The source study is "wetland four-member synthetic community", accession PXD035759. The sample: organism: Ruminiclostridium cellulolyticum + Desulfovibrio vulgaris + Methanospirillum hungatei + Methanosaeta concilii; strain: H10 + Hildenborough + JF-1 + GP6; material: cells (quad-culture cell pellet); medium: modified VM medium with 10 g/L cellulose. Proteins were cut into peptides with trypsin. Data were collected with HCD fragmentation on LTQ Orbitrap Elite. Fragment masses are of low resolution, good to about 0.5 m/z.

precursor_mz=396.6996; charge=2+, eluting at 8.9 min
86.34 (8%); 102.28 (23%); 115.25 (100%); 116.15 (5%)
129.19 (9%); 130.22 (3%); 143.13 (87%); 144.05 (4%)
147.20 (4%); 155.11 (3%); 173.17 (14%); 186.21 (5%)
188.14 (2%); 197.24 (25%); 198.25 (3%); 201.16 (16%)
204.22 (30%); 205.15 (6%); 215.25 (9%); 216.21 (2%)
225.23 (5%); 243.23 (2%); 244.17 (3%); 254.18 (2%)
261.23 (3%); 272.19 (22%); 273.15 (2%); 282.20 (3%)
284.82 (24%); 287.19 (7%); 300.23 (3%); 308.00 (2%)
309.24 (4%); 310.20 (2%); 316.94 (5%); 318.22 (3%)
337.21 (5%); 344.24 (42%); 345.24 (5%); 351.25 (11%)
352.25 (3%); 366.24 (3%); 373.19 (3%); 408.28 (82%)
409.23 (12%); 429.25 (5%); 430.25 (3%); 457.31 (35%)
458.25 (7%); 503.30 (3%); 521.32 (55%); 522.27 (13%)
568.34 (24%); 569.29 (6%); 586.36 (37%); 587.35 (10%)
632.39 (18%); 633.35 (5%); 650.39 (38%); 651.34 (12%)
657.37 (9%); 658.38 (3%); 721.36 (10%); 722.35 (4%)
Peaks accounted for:
86.34,imm(L/I)
115.25,a2
129.19,y1-H2O
143.13,b2
147.20,y1
186.21,y2-H2O
204.22,y2
244.17,a3
254.18,b3-H2O
261.23,y5²⁺
272.19,b3
351.25,y3
352.25,y3 iso1
408.28,y4
409.23,y4 iso1
503.30,y5-H2O
521.32,y5
522.27,y5 iso1
632.39,y6-H2O
650.39,y6
651.34,y6 iso1
721.36,y7
722.35,y7 iso1
Leading candidate: AAEIGM[+15.9949]GK [confident, 99%]
PTMs: oxidation on M6; Chemical formula: C32H57N9O12S; Theoretical neutral mass: 791.3847 Da; Bonds covered: 7 of 7; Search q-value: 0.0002; Protein's organism: Ruminiclostridium cellulolyticum; Observed mass: 791.385 Da